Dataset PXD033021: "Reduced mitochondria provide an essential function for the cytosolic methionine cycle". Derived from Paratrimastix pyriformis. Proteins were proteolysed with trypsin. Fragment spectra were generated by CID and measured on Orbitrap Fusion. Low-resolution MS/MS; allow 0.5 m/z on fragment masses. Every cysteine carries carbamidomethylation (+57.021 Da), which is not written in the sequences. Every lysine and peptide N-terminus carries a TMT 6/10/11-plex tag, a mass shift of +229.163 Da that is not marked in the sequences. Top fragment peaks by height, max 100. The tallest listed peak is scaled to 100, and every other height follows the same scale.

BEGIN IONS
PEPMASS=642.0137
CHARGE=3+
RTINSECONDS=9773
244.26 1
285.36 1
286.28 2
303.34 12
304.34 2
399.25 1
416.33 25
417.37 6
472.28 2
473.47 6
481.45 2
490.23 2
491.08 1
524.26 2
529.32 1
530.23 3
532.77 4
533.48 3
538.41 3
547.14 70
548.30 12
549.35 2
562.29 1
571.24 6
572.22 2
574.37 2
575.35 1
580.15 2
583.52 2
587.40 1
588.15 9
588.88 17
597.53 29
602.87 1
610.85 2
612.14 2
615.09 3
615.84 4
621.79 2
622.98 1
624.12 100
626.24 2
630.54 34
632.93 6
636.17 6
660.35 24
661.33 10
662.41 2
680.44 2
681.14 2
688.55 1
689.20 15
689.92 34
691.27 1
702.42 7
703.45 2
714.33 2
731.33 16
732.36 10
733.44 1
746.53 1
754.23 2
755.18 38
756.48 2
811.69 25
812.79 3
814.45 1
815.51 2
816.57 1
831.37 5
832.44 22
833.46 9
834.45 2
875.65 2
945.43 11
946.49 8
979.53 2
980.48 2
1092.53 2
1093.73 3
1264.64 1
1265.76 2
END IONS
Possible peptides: {"IEVMENFTALMLQR": 0.99}
Theoretical neutral mass: 1923.0161 Da | Measured neutral mass: 1923.019 Da | Residues the ladder does not order: I1-E2, Q13-R14
Identified fragments: y2 (303.34) | y3 (416.33) | y3 13C (417.37) | b2 (472.28) | y4-NH3 (530.23) | b3 (571.24) | b3 13C (572.22) | b8-H2O^2+ (588.15) | b8^2+ (597.53) | b9-H2O^2+ (624.12) | b9^2+ (632.93) | parent-H2O^3+ (636.17) | y5 (660.35) | y5 13C (661.33) | b10^2+ (689.20) | b4 (702.42) | b4 13C (703.45) | y6 (731.33) | b11^2+ (755.18) | b12^2+ (811.69) | y7-NH3 (815.51) | y7-NH3 13C (816.57) | b5 (831.37) | y7 (832.44) | y7 13C (833.46) | b6 (945.43) | b6 13C (946.49) | b7 (1092.53) | y9 (1093.73)